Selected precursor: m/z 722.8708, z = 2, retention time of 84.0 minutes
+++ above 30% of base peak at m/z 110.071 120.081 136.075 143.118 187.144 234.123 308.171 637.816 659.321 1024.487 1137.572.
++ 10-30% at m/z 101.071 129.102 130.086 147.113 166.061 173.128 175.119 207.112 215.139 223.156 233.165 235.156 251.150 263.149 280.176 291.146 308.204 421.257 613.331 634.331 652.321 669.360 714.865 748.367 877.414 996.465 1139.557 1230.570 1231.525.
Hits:
1. [+57.0215]-LHLFENPAFSGR - 70%
2. LH[+57.0215]LFENPAFSGR - 5%
The site of the modification is ambiguous.
Interpreted peaks (first sequence): 308.17 b2; 1137.57 y10; 1024.49 y9; 143.12 a1; 110.07 Imm-H; 120.08 Imm-F; 637.82 y11(2+); 748.37 y7; 280.18 a2; 421.26 b3; 634.33 y6; 175.12 y1; 251.15 internal HL; 877.41 y8; 223.16 internal HL-CO

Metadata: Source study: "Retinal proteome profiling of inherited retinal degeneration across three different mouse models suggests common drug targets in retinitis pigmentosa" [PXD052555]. Origin (species): Mus musculus. Sample details: material: retina; genotype: Pde6b rd10 homozygous; health: retinitis pigmentosa model; time: postnatal day 38; setting: dark rearing to postnatal day 28, then cyclic light rearing for 9 days; sex: male. Digest: trypsin. Fragment spectra were generated by HCD and measured on Q Exactive.